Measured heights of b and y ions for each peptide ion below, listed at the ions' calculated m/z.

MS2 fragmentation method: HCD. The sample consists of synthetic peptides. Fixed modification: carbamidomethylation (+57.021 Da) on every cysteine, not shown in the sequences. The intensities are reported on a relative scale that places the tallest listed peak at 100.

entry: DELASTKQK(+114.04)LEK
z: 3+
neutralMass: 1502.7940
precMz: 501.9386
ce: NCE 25
mass  INTENSITY  ion
147.1128  2.0  y1
245.0768  37.0  b2
276.1554  1.0  y2
358.1609  8.0  b3
389.2395  1.0  y3
429.1980  2.0  b4
444.2691  1.0  y6^2+
494.7929  4.0  y7^2+
538.3090  29.0  y8^2+
573.8275  72.0  y9^2+
630.3695  100.0  y10^2+
631.3774  12.0  y4
694.8908  4.0  y11^2+
759.4359  3.0  y5

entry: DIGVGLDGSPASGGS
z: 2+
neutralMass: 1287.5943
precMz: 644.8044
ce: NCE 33
mass  INTENSITY  ion
106.0499  32.0  y1
163.0713  38.0  y2
220.0928  9.0  y3
229.1183  52.0  b2
286.1397  100.0  b3
307.1248  26.0  y4
378.1619  4.0  y5
385.2082  23.0  b4
442.2296  28.0  b5
475.2147  98.0  y6
555.3137  12.0  b6
562.2467  8.0  y7
619.2682  3.0  y8
670.3406  2.0  b7
727.3621  5.0  b8
814.3941  15.0  b9
904.4007  3.0  y11

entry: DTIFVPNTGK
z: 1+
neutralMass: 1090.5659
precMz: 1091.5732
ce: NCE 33
mass  INTENSITY  ion
204.1343  2.0  y2
217.0819  3.0  b2
305.1819  11.0  y3
330.1660  27.0  b3
419.2249  6.0  y4
477.2344  21.0  b4
516.2776  100.0  y5
576.3028  3.0  b5
615.3461  8.0  y6
762.4145  4.0  y7

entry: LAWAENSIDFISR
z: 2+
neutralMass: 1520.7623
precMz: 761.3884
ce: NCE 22
mass  INTENSITY  ion
175.1190  3.0  y1
185.1284  8.0  b2
262.1510  22.0  y2
371.2078  27.0  b3
375.2350  11.0  y3
442.2449  21.0  b4
522.3035  11.0  y4
540.7697  1.0  y9^2+
571.2875  14.0  b5
637.3304  23.0  y5
669.3279  100.0  y11^2+
685.3304  5.0  b6
704.8464  10.0  y12^2+
750.4145  17.0  y6
772.3624  5.0  b7
837.4465  23.0  y7
885.4465  3.0  b8
951.4894  39.0  y8
1000.4734  4.0  b9
1080.5320  45.0  y9
1147.5419  4.0  b10
1151.5691  48.0  y10
1260.6259  7.0  b11
1337.6484  10.0  y11

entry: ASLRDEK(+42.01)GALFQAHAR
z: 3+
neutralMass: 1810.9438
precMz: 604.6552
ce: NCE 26
mass  INTENSITY  ion
175.1190  8.0  y1
192.1111  3.0  y3^2+
227.6297  2.0  y4^2+
246.1561  9.0  y2
291.6590  9.0  y5^2+
365.1932  38.0  y6^2+
383.2150  18.0  y3
421.7352  29.0  y7^2+
450.2327  36.0  b8^2+
454.2521  41.0  y4
457.2538  8.0  y8^2+
485.7513  46.0  b9^2+
542.2933  22.0  b10^2+
543.2885  3.0  b5
570.8173  3.0  y10^2+
582.3107  59.0  y5
615.8275  7.0  b11^2+
672.3311  7.0  b6
679.8568  6.0  b12^2+
715.3754  6.0  b13^2+
729.3791  100.0  y6
770.9026  2.0  y13^2+
783.9048  10.0  b14^2+
819.4233  2.0  b15^2+
827.4446  7.0  y14^2+
842.4631  40.0  y7
870.9606  2.0  y15^2+
899.4581  21.0  b8
913.5002  7.0  y8
970.4952  82.0  b9
1083.5793  43.0  b10
1230.6477  8.0  b11

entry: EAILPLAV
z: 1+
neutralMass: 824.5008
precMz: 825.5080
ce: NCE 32
mass  INTENSITY  ion
189.1234  6.0  y2
201.0870  30.0  b2
302.2074  7.0  y3
314.1711  54.0  b3
399.2602  100.0  y4
427.2551  7.0  b4
512.3442  13.0  y5
524.3079  9.0  b5
708.4291  4.0  b7

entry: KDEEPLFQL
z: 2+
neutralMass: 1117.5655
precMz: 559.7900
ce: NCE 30
mass  INTENSITY  ion
132.1019  100.0  y1
244.1292  7.0  b2
260.1605  17.0  y2
300.1372  1.0  b5^2+
356.6792  2.0  b6^2+
373.1718  3.0  b3
407.2289  6.0  y3
430.2134  5.0  b7^2+
494.2427  2.0  b8^2+
502.2144  16.0  b4
599.2672  8.0  b5
617.3657  6.0  y5
712.3512  70.0  b6
746.4083  2.0  y6
859.4196  37.0  b7
875.4509  4.0  y7
987.4782  11.0  b8